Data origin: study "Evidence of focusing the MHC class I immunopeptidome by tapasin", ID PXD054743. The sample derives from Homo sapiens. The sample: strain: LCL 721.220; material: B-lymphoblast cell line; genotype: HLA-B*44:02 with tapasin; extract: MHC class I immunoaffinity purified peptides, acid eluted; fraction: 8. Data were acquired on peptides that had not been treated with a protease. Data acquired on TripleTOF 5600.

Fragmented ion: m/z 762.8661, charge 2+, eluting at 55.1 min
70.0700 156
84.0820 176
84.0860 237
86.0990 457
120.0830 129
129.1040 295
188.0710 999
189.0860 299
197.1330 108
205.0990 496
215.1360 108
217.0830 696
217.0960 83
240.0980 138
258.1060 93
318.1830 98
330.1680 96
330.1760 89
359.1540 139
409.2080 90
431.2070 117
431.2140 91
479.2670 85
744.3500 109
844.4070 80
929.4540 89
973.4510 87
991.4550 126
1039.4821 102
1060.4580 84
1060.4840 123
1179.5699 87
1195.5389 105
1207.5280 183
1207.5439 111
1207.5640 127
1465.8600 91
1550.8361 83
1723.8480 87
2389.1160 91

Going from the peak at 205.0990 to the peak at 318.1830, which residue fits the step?
Peak-to-peak difference 113.0840; matches leucine or isoleucine (L/I), residue mass 113.0841.

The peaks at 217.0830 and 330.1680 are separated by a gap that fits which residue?
It works out to 113.0850, which fits leucine or isoleucine (L/I) (residue mass 113.0841).

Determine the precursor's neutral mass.
1523.718 Da = 2 × (m/z − 1.00728).

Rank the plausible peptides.
SEITEQEKDFLW [99%]

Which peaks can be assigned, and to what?
84.0820 immonium K-NH3, 86.0990 immonium L/I, 120.0830 immonium F, 189.0860 a2, 205.0990 y1, 217.0830 b2, 318.1830 y2, 330.1680 b3, 431.2140 b4, 1060.4840 b9, 1207.5439 b10

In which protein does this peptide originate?
Phosphatidylinositol 4,5-bisphosphate 3-kinase catalytic subunit alpha isoform (PIK3CA, P42336), residues 541 to 552.